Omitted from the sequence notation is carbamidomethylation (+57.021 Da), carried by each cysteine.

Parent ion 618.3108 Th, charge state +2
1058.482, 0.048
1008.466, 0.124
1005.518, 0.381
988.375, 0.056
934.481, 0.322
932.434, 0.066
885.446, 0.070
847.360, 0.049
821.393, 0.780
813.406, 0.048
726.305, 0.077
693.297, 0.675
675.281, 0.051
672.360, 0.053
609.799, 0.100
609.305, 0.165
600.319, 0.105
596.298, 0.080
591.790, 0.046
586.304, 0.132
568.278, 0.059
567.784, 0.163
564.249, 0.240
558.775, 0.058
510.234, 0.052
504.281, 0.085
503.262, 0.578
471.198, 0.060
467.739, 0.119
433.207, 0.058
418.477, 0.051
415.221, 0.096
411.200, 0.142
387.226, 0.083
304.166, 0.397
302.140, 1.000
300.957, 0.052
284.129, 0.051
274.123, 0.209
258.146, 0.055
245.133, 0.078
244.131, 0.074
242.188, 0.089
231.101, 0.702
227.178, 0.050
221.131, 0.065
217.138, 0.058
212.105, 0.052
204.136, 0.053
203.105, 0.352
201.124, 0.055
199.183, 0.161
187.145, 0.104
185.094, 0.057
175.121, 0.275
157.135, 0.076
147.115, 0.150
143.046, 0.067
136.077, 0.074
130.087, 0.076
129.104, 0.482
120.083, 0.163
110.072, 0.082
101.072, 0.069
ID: TEALKEMEER, confident, 99%
Modified residues: none
Formula: C50H86N14O20S
Calculated monoisotopic mass: 1234.5864 Da
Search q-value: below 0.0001
Neutral mass: 1234.607 Da
Order not shown by the fragments: none
Fragment annotation: 175.121 is y1; 203.105 is a2; 231.101 is b2; 242.188 is internal-LK; 258.146 is internal-KE; 284.129 is b3-H2O; 302.140 is b3; 304.166 is y2; 387.226 is a4; 411.200 is y6(2+); 415.221 is b4; 433.207 is y3; 467.739 is y7(2+); 503.262 is y8(2+); 558.775 is y9-H2O(2+); 564.249 is y4; 567.784 is y9(2+); 609.305 is p-H2O(2+); 609.799 is p-NH3(2+); 672.360 is b6; 675.281 is y5-H2O; 693.297 is y5; 821.393 is y6; 934.481 is y7; 1005.518 is y8

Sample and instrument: Recorded for this sample: material: bacterial cells; medium: meat simulation medium; time: exponential growth phase. Proteolysis: trypsin. Fragmentation: HCD; instrument: Q Exactive HF-X.